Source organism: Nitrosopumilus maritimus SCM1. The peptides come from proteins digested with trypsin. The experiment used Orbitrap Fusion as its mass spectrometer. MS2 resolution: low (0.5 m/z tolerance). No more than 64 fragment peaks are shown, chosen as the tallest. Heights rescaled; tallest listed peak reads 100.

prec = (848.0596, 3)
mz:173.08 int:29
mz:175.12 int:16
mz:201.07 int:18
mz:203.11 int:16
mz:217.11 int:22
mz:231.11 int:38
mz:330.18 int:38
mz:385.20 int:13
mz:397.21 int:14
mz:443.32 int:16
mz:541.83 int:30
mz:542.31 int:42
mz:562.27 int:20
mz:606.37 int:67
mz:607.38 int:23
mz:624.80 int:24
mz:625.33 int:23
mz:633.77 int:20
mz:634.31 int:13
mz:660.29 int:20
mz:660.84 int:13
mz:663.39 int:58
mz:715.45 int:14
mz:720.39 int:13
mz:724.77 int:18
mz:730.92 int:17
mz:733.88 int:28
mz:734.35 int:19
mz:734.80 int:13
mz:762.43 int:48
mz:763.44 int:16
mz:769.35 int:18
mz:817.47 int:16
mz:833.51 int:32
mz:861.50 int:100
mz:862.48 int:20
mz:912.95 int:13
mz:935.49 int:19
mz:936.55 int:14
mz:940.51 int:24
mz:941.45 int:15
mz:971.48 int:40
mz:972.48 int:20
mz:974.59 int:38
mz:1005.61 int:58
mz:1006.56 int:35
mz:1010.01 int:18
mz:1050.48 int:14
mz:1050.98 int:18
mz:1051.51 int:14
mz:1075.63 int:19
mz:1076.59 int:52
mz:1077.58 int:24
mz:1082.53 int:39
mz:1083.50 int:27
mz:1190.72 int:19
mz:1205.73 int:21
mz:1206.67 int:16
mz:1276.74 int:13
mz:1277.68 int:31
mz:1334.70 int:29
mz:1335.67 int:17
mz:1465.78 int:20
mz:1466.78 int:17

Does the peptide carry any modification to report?
Yes, namely oxidation on M9.

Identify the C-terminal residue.
Arginine (R)

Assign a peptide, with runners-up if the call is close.
SIETHHTEM[Oxidation]PSAEAGDNIGFNLR
P(correct): 0.99

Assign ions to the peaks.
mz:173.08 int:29 [a2]
mz:175.12 int:16 [y1]
mz:201.07 int:18 [b2]
mz:203.11 int:16 [n/a]
mz:217.11 int:22 [n/a]
mz:231.11 int:38 [n/a]
mz:330.18 int:38 [b3]
mz:385.20 int:13 [n/a]
mz:397.21 int:14 [n/a]
mz:443.32 int:16 [n/a]
mz:541.83 int:30 [b9++]
mz:542.31 int:42 [n/a]
mz:562.27 int:20 [n/a]
mz:606.37 int:67 [y5]
mz:607.38 int:23 [y5 13C]
mz:624.80 int:24 [b11-H2O++]
mz:625.33 int:23 [n/a]
mz:633.77 int:20 [b11++]
mz:634.31 int:13 [n/a]
mz:660.29 int:20 [b12-H2O++]
mz:660.84 int:13 [n/a]
mz:663.39 int:58 [n/a]
mz:715.45 int:14 [n/a]
mz:720.39 int:13 [n/a]
mz:724.77 int:18 [n/a]
mz:730.92 int:17 [y14++]
mz:733.88 int:28 [b13++]
mz:734.35 int:19 [n/a]
mz:734.80 int:13 [n/a]
mz:762.43 int:48 [n/a]
mz:763.44 int:16 [n/a]
mz:769.35 int:18 [b14++]
mz:817.47 int:16 [n/a]
mz:833.51 int:32 [y7]
mz:861.50 int:100 [n/a]
mz:862.48 int:20 [n/a]
mz:912.95 int:13 [n/a]
mz:935.49 int:19 [b8]
mz:936.55 int:14 [b8 13C]
mz:940.51 int:24 [n/a]
mz:941.45 int:15 [n/a]
mz:971.48 int:40 [n/a]
mz:972.48 int:20 [n/a]
mz:974.59 int:38 [n/a]
mz:1005.61 int:58 [y9]
mz:1006.56 int:35 [y9 13C]
mz:1010.01 int:18 [n/a]
mz:1050.48 int:14 [n/a]
mz:1050.98 int:18 [n/a]
mz:1051.51 int:14 [n/a]
mz:1075.63 int:19 [n/a]
mz:1076.59 int:52 [y10]
mz:1077.58 int:24 [y10 13C]
mz:1082.53 int:39 [b9]
mz:1083.50 int:27 [b9 13C]
mz:1190.72 int:19 [n/a]
mz:1205.73 int:21 [y11]
mz:1206.67 int:16 [y11 13C]
mz:1276.74 int:13 [y12]
mz:1277.68 int:31 [n/a]
mz:1334.70 int:29 [n/a]
mz:1335.67 int:17 [n/a]
mz:1465.78 int:20 [n/a]
mz:1466.78 int:17 [n/a]

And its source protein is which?
Elongation factor 1-alpha (tuf, A9A3J8), residues 277 to 299.

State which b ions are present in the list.
b2, b3, b8, b9, b11, b13 and b14.

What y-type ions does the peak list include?
y1, y5, y7, y9, y10, y11, y12 and y14.

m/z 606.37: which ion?
The signal at m/z 606.37 is annotated y5: the last 5 residues (GFNLR), charge 1+.